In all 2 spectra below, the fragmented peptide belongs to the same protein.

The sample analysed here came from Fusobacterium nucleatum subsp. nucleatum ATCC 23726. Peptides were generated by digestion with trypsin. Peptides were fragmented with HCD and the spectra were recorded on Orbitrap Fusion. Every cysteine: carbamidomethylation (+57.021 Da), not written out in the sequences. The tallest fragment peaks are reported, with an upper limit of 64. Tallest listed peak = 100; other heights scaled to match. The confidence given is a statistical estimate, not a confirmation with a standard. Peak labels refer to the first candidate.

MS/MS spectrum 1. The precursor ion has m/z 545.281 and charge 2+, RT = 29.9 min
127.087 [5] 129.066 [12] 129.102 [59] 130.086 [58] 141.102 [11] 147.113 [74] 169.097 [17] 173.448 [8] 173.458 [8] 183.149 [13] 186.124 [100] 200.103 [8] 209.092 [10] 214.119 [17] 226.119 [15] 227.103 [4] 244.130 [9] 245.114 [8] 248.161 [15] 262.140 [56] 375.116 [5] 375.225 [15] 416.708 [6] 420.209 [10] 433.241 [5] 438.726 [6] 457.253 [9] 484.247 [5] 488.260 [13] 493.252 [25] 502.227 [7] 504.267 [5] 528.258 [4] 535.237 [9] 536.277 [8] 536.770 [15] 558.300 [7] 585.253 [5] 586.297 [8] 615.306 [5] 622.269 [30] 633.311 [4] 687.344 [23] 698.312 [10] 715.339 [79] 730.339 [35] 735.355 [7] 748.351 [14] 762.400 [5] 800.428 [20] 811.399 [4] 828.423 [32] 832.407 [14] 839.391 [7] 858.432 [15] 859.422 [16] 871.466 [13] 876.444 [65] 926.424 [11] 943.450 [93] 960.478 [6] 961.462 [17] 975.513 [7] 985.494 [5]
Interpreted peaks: {"y1": 147.113, "y2": 262.140, "y3": 375.225, "y4": 504.267, "y5": 633.311, "y7": 876.444, "y7++": 438.726, "y8": 975.513, "y8++": 488.260, "b2": 214.119, "b4": 457.253, "b5": 586.297, "b6": 715.339, "b7": 828.423, "b8": 943.450, "y1-H2O": 129.102, "y1-NH3": 130.086, "y2-H2O": 244.130, "y2-NH3": 245.114, "y5-H2O": 615.306, "y7-H2O": 858.432, "y7-NH3": 859.422, "b6-NH3": 698.312, "b7-NH3": 811.399, "b8-NH3": 926.424, "a2": 186.124, "a5": 558.300, "a6": 687.344, "a7": 800.428, "precursor-H2O++": 536.277, "precursor-NH3++": 536.770, "internal SREE": 502.227}
Ranked matches:
  NVSREELDK (firm)

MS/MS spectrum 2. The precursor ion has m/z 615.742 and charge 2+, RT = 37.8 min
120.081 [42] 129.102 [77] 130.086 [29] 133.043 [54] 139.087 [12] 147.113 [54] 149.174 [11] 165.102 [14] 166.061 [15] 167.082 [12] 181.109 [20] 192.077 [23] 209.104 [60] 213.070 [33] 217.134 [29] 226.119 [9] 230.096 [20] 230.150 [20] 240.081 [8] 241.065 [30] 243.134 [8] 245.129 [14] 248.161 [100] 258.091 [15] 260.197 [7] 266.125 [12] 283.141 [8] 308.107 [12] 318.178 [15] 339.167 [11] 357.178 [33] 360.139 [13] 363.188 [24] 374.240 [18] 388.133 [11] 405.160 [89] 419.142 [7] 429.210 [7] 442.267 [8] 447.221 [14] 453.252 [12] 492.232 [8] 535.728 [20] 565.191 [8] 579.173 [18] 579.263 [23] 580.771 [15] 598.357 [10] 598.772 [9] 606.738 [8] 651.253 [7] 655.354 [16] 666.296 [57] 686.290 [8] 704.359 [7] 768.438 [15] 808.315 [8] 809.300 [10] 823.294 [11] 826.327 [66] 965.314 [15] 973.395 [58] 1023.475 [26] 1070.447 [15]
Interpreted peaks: {"y1": 147.113, "y2": 248.161, "y3": 363.188, "y4": 492.232, "y5": 579.263, "y6": 666.296, "y7": 826.327, "y8": 973.395, "y9": 1070.447, "y9++": 535.728, "b2": 258.091, "b3": 405.160, "b4": 565.191, "y1-H2O": 129.102, "y1-NH3": 130.086, "y2-H2O": 230.150, "y7-H2O": 808.315, "y7-NH3": 809.300, "b2-H2O": 240.081, "b8-H2O": 965.314, "a1": 133.043, "a2": 230.096, "precursor-H2O++": 606.738, "internal PF-CO": 217.134, "internal PF": 245.129, "internal FC": 308.107, "internal SSED": 419.142, "imm F": 120.081}
Ranked matches:
  CPFCSSEDTK (firm)
Looks chimeric with: AHGFDSAVEGNK (2+), giving b2 209.104, b3 266.125, y3 318.178, y4 447.221, b7 686.290, y7 704.359, y10 1023.475

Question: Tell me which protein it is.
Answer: Transcriptional repressor NrdR (nrdR, Q8R605).

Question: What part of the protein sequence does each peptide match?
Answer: CPFCSSEDTK (3-12), NVSREELDK (77-85).

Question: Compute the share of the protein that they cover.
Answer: Coverage = 19/149 residues = 13%.